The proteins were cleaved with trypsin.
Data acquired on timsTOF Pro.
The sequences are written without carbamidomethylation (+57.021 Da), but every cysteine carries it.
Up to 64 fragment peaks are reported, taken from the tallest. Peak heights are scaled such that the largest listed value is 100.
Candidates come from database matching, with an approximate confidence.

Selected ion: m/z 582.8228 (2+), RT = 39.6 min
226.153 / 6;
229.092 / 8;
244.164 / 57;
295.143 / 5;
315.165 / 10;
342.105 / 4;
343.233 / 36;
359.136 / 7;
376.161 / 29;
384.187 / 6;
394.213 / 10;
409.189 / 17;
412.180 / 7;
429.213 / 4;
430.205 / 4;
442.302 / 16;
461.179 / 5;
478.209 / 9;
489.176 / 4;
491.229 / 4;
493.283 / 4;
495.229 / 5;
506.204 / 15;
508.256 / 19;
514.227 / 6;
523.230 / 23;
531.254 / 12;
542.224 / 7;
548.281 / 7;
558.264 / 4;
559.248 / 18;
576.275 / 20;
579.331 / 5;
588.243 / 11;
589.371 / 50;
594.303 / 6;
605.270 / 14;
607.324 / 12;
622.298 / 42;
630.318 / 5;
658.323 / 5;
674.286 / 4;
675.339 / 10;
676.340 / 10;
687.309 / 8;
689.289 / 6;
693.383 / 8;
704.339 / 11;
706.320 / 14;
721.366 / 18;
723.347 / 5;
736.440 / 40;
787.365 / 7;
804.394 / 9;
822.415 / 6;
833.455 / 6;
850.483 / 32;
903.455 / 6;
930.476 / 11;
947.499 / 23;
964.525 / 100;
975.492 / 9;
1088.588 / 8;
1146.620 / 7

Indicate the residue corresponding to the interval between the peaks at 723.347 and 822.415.
The gap comes to 99.068. The residue that fits is valine (V), residue mass 99.068.

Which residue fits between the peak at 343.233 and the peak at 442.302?
With a residue mass of 99.068, valine (V) matches the gap of 99.069.

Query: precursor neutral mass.
The value is 1163.631 Da, the product of (m/z − 1.00728) and 2.

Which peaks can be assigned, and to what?
244.16 is y2 +PK, 343.23 is y3 +V, 442.30 is y4 +V, 589.37 is y5 +F, 736.44 is y6 +F, 850.48 is y7 +N, 964.53 is y8 +N, 315.17 is b3 +SIN, 429.21 is b4 +N, 576.28 is b5 +F, 723.35 is b6 +F, 822.42 is b7 +V, 226.15 is y2-18, 833.46 is y7-17, 947.50 is y8-17, 412.18 is b4-17, 558.26 is b5-18, 559.25 is b5-17, 706.32 is b6-17, 548.28 is a5, 229.09 is int. NN, 295.14 is int. FF, 376.16 is int. NNF, 394.21 is int. FFV, 409.19 is int. NFF, 493.28 is int. FFVV, 508.26 is int. NFFV, 523.23 is int. NNFF

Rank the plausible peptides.
SINNFFVVPK
Conf.: high, 99%

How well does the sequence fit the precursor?
Against the calculated m/z of 582.8242, the error is -2.4 ppm.

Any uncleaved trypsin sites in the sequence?
Missed sites: 0.

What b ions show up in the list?
b3, b4, b5, b6 and b7.